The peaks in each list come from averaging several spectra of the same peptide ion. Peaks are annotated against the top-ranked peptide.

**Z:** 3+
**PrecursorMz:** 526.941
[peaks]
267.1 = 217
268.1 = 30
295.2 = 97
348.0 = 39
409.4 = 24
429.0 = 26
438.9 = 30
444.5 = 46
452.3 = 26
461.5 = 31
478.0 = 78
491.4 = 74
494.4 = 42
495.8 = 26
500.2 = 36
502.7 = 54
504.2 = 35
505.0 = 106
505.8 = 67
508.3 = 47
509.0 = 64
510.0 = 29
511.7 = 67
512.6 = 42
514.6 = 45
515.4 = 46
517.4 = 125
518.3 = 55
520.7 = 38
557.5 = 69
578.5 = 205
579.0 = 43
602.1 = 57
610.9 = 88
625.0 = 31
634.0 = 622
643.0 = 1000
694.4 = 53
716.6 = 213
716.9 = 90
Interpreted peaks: 557.5: y5; 461.5: y8++; 505.0: y9++; 578.5: y10++; 643.0: y11++; 716.6: y12++; 295.2: b2; 634.0: y11-H2O++; 267.1: a2
Possible identities:
1. FFEM[Oxidation]SNIHGLVIR, probability 99%
Formula: C72H111N19O19S
Theoretical neutral mass: 1577.8024 Da
Intensity explained: 62%
Bond coverage: 6 of 12
Protein: Negative regulator of differentiation 1 (nrd1, Q09702)
Position in protein: 373-385

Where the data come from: The specimen is from Schizosaccharomyces pombe. Precursors were fragmented using CID. Fragment masses are of low resolution, good to about 0.5 m/z.